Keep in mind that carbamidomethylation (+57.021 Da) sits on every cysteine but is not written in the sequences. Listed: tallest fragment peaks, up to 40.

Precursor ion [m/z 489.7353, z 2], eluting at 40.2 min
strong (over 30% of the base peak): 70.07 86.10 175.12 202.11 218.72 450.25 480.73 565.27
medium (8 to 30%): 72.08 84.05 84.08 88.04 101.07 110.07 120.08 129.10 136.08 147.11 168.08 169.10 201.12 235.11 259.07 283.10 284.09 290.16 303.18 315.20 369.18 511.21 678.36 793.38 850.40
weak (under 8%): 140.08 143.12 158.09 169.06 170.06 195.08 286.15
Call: QGDLDFQR
P(correct): 99%
Close rivals: none
Modifications: none
Error: -0.6 ppm
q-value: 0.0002
Protein's organism: Drosophila melanogaster
Observed mass: 977.456 Da
Peak assignments: 84.05 = immonium Q-NH3, 86.10 = immonium L/I, 88.04 = immonium D, 101.07 = a1, 120.08 = immonium F, 158.09 = a2, 168.08 = b2-H2O, 169.06 = b2-NH3, 175.12 = y1, 283.10 = b3-H2O, 284.09 = b3-NH3, 286.15 = y2-NH3, 303.18 = y2, 450.25 = y3, 480.73 = precursor-H2O 2+, 511.21 = b5-H2O, 565.27 = y4, 678.36 = y5, 793.38 = y6, 850.40 = y7

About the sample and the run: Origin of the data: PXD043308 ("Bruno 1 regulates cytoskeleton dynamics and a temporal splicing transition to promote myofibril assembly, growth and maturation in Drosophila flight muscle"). The origin of the sample is Drosophila melanogaster. Conditions of this sample: material: flight muscle. Peptides were generated by digestion with trypsin. How were the spectra acquired? On Q Exactive HF, using HCD.